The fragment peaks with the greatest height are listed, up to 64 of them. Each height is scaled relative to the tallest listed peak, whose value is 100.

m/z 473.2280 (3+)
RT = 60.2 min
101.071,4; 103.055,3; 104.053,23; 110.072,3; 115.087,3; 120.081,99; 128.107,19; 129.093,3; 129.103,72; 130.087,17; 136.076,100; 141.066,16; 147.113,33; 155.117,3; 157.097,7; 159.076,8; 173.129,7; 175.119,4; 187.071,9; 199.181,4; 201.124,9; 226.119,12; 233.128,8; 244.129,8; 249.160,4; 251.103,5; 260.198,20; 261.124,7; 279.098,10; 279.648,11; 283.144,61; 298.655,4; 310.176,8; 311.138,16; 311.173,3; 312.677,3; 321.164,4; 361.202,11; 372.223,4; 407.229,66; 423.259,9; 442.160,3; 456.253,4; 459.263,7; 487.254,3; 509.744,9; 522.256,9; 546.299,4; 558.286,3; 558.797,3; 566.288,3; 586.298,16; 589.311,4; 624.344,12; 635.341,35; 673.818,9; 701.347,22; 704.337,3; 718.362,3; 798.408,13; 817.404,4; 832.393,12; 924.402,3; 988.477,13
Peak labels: 147.113 y1 | 260.198 y2 | 423.259 y3 | 701.347 y5 | 832.393 y6 | 988.477 y8 | 558.797 y9^2 | 673.818 y11^2 | 187.071 b2 | 129.103 y1-18 | 130.087 y1-17 | 159.076 a2 | 442.160 internal-DYY | 104.053 immonium M | 136.076 immonium Y
Peptide call: ADDKGVMDYYLK
Assignment confidence: very high
Alternatives: none
Modified residues: none
Mass error: +1.9 ppm
Share of listed intensity explained: 38%
Bonds covered: 9 of 11
Protein match: Zinc finger and BTB domain-containing protein 7A (ZBTB7A, O95365)
Location: 343-354

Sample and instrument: The sample material stems from Homo sapiens. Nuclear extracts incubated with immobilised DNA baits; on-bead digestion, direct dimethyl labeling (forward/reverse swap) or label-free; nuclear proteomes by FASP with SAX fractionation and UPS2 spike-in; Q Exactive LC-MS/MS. Conditions of this sample: treatment: SP1 motif DNA; method: label-free. Protease: trypsin. Fragmentation technique: HCD.